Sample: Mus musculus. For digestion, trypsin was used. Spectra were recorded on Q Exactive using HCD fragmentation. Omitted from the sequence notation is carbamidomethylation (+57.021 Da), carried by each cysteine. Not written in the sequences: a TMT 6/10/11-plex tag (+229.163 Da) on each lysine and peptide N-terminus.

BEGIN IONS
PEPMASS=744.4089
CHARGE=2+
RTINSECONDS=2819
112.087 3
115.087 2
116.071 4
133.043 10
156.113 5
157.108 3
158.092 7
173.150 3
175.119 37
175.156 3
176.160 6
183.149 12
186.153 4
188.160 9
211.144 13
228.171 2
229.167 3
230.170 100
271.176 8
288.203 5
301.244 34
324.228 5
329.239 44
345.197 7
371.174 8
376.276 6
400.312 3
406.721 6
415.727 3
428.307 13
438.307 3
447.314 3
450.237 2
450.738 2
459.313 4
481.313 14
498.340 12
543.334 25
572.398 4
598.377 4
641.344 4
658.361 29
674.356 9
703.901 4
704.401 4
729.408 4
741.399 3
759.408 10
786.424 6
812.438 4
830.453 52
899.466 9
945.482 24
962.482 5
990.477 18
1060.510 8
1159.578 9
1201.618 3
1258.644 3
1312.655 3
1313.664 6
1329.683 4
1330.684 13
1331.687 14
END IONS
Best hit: VVDDTACPLLR
Chance of being right: 0.99
PTMs: only the fixed ones | Backbone bonds with an ion: 9 of 10 | Organism: Mus musculus | Residues whose order the peaks leave open: P8-L9
Matched peaks:
175.119  y1
288.203  y2
498.340  y4
729.408  y6
415.727  y7(2+)
945.482  y8
1060.510  y9
1159.578  y10
329.239  b1
428.307  b2
543.334  b3
658.361  b4
759.408  b5
830.453  b6
990.477  b7
157.108  y1-18
158.092  y1-17
271.176  y2-17
481.313  y4-17
641.344  y5-17
741.399  b5-18
812.438  b6-18
301.244  a1
400.312  a2
962.482  a7
183.149  internal PL-28
211.144  internal PL
324.228  internal PLL
371.174  internal CPL
112.087  Imm-R-17
133.043  Imm-C(cam)
230.170  intact tag